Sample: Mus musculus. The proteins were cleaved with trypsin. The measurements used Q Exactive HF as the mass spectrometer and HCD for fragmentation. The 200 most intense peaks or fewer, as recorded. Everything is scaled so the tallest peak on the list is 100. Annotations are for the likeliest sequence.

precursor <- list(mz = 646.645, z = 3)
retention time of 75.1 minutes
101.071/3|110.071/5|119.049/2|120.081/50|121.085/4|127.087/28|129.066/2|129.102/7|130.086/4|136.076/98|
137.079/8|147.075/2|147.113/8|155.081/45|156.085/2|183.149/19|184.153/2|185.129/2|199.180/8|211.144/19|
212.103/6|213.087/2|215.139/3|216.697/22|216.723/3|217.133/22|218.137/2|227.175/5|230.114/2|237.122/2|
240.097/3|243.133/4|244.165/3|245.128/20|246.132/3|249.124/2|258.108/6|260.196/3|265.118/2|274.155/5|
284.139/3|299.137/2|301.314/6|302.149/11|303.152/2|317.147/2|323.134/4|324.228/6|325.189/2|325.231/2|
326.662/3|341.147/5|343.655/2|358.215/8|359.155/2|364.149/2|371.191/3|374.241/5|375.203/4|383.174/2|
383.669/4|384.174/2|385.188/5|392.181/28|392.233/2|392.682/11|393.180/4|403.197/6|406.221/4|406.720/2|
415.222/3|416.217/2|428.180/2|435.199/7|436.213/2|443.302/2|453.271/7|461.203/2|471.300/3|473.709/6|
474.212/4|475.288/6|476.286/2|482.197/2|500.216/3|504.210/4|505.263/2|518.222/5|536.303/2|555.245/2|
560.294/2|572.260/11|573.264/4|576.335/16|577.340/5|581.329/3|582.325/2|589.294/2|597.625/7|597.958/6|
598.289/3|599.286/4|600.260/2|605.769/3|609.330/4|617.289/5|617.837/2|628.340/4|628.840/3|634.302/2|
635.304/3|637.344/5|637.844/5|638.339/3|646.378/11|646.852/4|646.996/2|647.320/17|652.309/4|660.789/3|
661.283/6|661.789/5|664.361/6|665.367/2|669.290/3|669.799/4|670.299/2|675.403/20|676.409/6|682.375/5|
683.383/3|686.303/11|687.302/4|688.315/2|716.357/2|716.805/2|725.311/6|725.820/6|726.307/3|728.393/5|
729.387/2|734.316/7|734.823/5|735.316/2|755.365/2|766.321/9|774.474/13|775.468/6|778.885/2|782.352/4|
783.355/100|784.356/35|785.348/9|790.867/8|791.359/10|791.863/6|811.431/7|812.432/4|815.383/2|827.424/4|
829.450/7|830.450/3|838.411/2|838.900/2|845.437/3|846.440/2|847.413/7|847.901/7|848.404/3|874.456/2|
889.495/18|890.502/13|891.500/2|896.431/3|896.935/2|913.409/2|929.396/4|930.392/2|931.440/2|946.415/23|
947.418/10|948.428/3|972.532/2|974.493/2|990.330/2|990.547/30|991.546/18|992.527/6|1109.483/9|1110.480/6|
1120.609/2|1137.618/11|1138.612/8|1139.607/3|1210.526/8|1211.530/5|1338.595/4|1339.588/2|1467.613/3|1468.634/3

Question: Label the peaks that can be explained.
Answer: immonium Q = 101.07, immonium H = 110.07, immonium F = 120.08, immonium F iso1 = 121.09, immonium Y = 136.08, immonium Y iso1 = 137.08, int(PL-28) = 183.15, int(PL-28) iso1 = 184.15, int(LI-28) = 199.18, int(PL) = 211.14, int(PN) = 212.10, int(IE-28) = 215.14, a2 = 217.13, a2 iso1 = 218.14, int(LI) = 227.18, int(QT) = 230.11, int(TY-28) = 237.12, int(EQ-18) = 240.10, int(IE) = 243.13, b2 = 245.13, b2 iso1 = 246.13, int(EQ) = 258.11, int(TY) = 265.12, int(PLI) = 324.23, int(PLI) iso1 = 325.23, int(EQT-18) = 341.15, y5^2+ = 343.66, b3 = 358.22, int(EQT) = 359.16, int(IEQ) = 371.19, y6-18^2+ = 383.17, y6-17^2+ = 383.67, y6-17^2+ iso1 = 384.17, y6^2+ = 392.18, y6^2+ iso1 = 392.68, y6^2+ iso2 = 393.18, int(TYY) = 428.18, y3 = 435.20, a4 = 443.30, int(PLIE) = 453.27, b4 = 471.30, y7^2+ = 473.71, y7^2+ iso1 = 474.21, int(PNHR) = 505.26, y8^2+ = 555.25, y4 = 572.26, y4 iso1 = 573.26, int(PLIEQ) = 581.33, b5-18 = 582.33, y14^3+ = 597.63, y14^3+ iso1 = 597.96, y14^3+ iso2 = 598.29, y9^2+ = 605.77, int(PNHRE) = 634.30, y10-18^2+ = 660.79, y10-17^2+ = 661.28, y10-17^2+ iso1 = 661.79, y5-17 = 669.29, y10^2+ = 669.80, y10^2+ iso1 = 670.30, int(PLIEQT) = 682.38, int(PLIEQT) iso1 = 683.38, y5 = 686.30, y5 iso1 = 687.30, y11-18^2+ = 725.31, b6 = 728.39, y11^2+ = 734.32, y11^2+ iso1 = 734.82, y6-17 = 766.32, y12-17^2+ = 782.35, y6 = 783.36, y6 iso1 = 784.36, y12^2+ = 790.87, b7-18 = 811.43, b7-18 iso1 = 812.43, b7 = 829.45, b7 iso1 = 830.45, y13-18^2+ = 838.41, y13-17^2+ = 838.90, y13^2+ = 847.41, y7-17 = 929.40, y7-17 iso1 = 930.39, y7 = 946.42, y7 iso1 = 947.42, y7 iso2 = 948.43, b8-18 = 974.49, b8 = 992.53, y8 = 1109.48, y8 iso1 = 1110.48, y9 = 1210.53, y9 iso1 = 1211.53, y10 = 1338.60, y10 iso1 = 1339.59, y11 = 1467.61

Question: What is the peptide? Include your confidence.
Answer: FPLIEQTYYPNHREM
Confidence in the match: secure